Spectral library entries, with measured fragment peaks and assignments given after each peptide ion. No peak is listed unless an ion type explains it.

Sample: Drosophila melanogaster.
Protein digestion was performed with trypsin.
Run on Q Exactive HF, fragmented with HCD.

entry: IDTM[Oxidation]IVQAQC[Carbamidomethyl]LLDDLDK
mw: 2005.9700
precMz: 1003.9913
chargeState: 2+
ms2:
  147.112: 16  # y1
  201.123: 20  # a2
  330.166: 16  # b3
  364.116: 23  # internal DTM[Oxidation]
  459.191: 17  # b4-H2O
  477.202: 78  # b4
  490.249: 24  # y4
  590.287: 28  # b5
  605.277: 17  # y5
  718.368: 24  # y6
  991.457: 20  # y8
  1102.511: 27  # y9-NH3
  1190.563: 100  # y10
  1301.603: 24  # y11-NH3
  1318.636: 60  # y11
  1417.693: 90  # y12
Estimated probability: 99%

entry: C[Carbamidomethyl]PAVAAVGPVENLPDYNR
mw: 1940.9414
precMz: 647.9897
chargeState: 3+
ms2:
  136.076: 15  # imm(Y)
  155.081: 8  # internal GP
  169.133: 20  # internal PV-CO
  175.119: 15  # y1
  197.129: 15  # internal PV
  200.139: 6  # internal NL-CO
  213.087: 7  # internal PD
  226.081: 8  # internal EN-H2O
  228.134: 7  # internal NL
  244.092: 6  # internal EN
  254.149: 4  # internal VGP
  268.166: 3  # internal PAV
  326.170: 7  # internal PVE
  329.127: 13  # b3
  332.655: 11  # y5++
  383.191: 8  # internal GPVE
  410.238: 3  # internal PAVAA
  428.196: 12  # b4
  452.225: 36  # y3
  499.232: 9  # b5
  567.255: 12  # y4
  570.274: 25  # b6
  664.305: 100  # y5
  669.342: 17  # b7
  726.363: 48  # b8
  777.389: 17  # y6
  874.410: 7  # y7-NH3
  891.437: 21  # y7
  922.471: 7  # b10
  1003.445: 9  # y8-NH3
  1020.474: 15  # y8
  1033.529: 20  # b11-H2O
Estimated probability: 99%

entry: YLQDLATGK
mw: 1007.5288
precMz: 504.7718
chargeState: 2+
ms2:
  84.045: 9  # imm(Q-NH3)
  84.082: 6  # imm(K-NH3)
  86.097: 36  # imm(L/I)
  101.072: 8  # imm(Q)
  129.103: 7  # y1-H2O
  130.087: 5  # y1-NH3
  136.076: 100  # imm(Y)
  147.113: 9  # y1
  155.082: 1  # internal AT-H2O
  173.092: 2  # internal AT
  204.135: 9  # y2
  242.149: 2  # internal LQ
  244.093: 3  # internal QD
  249.160: 52  # a2
  277.154: 7  # b2
  300.155: 1  # internal DLA
  305.181: 12  # y3
  357.177: 6  # internal LQD
  357.693: 5  # y7-H2O++
  376.220: 10  # y4
  428.213: 3  # internal QDLA
  489.307: 6  # y5
  604.332: 12  # y6
  714.378: 7  # y7-H2O
  715.366: 17  # y7-NH3
  732.391: 21  # y7
  845.469: 6  # y8
Estimated probability: 99%

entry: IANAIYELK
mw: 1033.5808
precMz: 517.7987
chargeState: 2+
ms2:
  84.045: 4  # imm(E-H2O)
  84.081: 10  # imm(K-NH3)
  86.097: 100  # imm(L/I)
  87.056: 8  # imm(N)
  102.055: 4  # imm(E)
  129.102: 12  # y1-H2O
  130.087: 10  # y1-NH3
  136.076: 15  # imm(Y)
  147.113: 19  # y1
  157.134: 17  # a2
  158.093: 2  # internal AN-CO
  185.129: 12  # b2
  186.087: 5  # internal AN
  242.186: 2  # y2-H2O
  257.123: 5  # internal ANA
  260.197: 14  # y2
  293.113: 3  # internal YE
  299.171: 9  # b3
  370.207: 3  # b4
  371.227: 2  # y3-H2O
  389.236: 3  # y3
  406.196: 2  # internal IYE
  552.303: 11  # y4
  665.387: 6  # y5
  850.467: 9  # y7
  921.499: 5  # y8
Estimated probability: 99%

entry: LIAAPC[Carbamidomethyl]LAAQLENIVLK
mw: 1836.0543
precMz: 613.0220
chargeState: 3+
ms2:
  130.087: 19  # y1-NH3
  199.181: 100  # a2
  227.175: 27  # b2
  260.194: 20  # y2
  298.213: 24  # b3
  359.266: 17  # y3
  586.396: 17  # y5
  626.330: 24  # b6
  715.431: 52  # y6
  739.411: 23  # b7
  797.426: 25  # y15-NH3++
  828.523: 64  # y7
  1027.613: 27  # y9
Estimated probability: 90%

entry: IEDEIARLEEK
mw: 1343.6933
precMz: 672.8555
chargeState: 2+
ms2:
  102.055: 15  # imm(E)
  129.102: 31  # y1-H2O
  130.087: 33  # y1-NH3
  147.113: 44  # y1
  215.139: 100  # a2
  243.134: 46  # b2
  245.077: 18  # internal ED
  258.144: 38  # y2-H2O
  276.155: 28  # y2
  358.160: 29  # b3
  374.120: 11  # internal EDE
  387.187: 6  # y3-H2O
  487.203: 18  # b4
  494.273: 6  # y8++
  551.787: 26  # y9++
  607.307: 6  # y10-H2O++
  616.316: 15  # y10++
  616.815: 16  # y10++ isotope
  657.363: 5  # y5-NH3
  727.404: 5  # y6-H2O
  745.423: 45  # y6
  827.426: 25  # b7
  858.515: 28  # y7
  940.508: 6  # b8
  969.529: 5  # y8-H2O
  987.538: 31  # y8
  1041.556: 15  # a9
  1069.553: 38  # b9
  1084.569: 6  # y9-H2O
  1102.575: 88  # y9
  1198.599: 24  # b10
  1213.609: 6  # y10-H2O
  1214.607: 6  # y10-NH3
  1231.609: 34  # y10
Estimated probability: 99%